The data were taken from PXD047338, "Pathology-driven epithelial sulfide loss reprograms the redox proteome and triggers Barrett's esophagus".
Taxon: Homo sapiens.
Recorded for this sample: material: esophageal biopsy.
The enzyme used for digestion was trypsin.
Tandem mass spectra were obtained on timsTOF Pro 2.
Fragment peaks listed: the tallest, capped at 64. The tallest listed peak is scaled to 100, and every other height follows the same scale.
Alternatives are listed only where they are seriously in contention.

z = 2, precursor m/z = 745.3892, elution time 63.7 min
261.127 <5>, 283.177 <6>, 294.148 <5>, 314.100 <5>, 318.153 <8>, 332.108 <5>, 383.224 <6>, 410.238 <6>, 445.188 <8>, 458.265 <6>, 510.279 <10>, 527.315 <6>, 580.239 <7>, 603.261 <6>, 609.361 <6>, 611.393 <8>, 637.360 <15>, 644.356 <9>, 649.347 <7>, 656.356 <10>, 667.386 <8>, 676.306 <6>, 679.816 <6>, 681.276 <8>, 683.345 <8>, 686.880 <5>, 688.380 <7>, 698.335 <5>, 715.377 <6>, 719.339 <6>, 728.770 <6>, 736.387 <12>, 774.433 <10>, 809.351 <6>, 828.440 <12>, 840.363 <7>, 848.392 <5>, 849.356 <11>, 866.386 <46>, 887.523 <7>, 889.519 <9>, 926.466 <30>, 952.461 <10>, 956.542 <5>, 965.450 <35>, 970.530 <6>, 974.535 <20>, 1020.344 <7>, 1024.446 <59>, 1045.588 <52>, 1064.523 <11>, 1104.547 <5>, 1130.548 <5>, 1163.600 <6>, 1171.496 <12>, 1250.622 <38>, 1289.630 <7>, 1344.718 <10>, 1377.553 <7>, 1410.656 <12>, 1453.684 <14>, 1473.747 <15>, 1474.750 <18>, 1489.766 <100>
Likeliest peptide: DTDIASLQEELKK
Conf.: 99%
Formula: C63H108N16O25
Calculated monoisotopic mass: 1488.7672 Da
Cleavages seen: 6 of 12
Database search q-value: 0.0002
Measured neutral mass: 1488.764 Da
Order not fixed by the main ion series: D1-T2, Q8-K13
Fragment ions:
261.127 <5> unassigned, 283.177 <6> unassigned, 294.148 <5> unassigned, 314.100 <5> b3-H2O, 318.153 <8> unassigned, 332.108 <5> b3, 383.224 <6> unassigned, 410.238 <6> unassigned, 445.188 <8> b4, 458.265 <6> unassigned, 510.279 <10> unassigned, 527.315 <6> unassigned, 580.239 <7> unassigned, 603.261 <6> b6, 609.361 <6> unassigned, 611.393 <8> unassigned, 637.360 <15> y11^2+, 644.356 <9> unassigned, 649.347 <7> unassigned, 656.356 <10> unassigned, 667.386 <8> unassigned, 676.306 <6> unassigned, 679.816 <6> unassigned, 681.276 <8> unassigned, 683.345 <8> unassigned, 686.880 <5> unassigned, 688.380 <7> unassigned, 698.335 <5> b7-H2O, 715.377 <6> unassigned, 719.339 <6> unassigned, 728.770 <6> unassigned, 736.387 <12> p-H2O^2+, 774.433 <10> y6, 809.351 <6> unassigned, 828.440 <12> unassigned, 840.363 <7> unassigned, 848.392 <5> unassigned, 849.356 <11> unassigned, 866.386 <46> unassigned, 887.523 <7> y7, 889.519 <9> unassigned, 926.466 <30> unassigned, 952.461 <10> unassigned, 956.542 <5> y8-H2O, 965.450 <35> unassigned, 970.530 <6> unassigned, 974.535 <20> y8, 1020.344 <7> unassigned, 1024.446 <59> unassigned, 1045.588 <52> y9, 1064.523 <11> unassigned, 1104.547 <5> unassigned, 1130.548 <5> unassigned, 1163.600 <6> unassigned, 1171.496 <12> unassigned, 1250.622 <38> unassigned, 1289.630 <7> unassigned, 1344.718 <10> unassigned, 1377.553 <7> unassigned, 1410.656 <12> unassigned, 1453.684 <14> unassigned, 1473.747 <15> unassigned, 1474.750 <18> unassigned, 1489.766 <100> p
Apparently also in the isolation window: QLSVVVPSYNEEK (2+, m/z 746.39): b5 at 527.315, y7 at 866.386, y8 at 965.450, y9 at 1064.523, y11 at 1250.622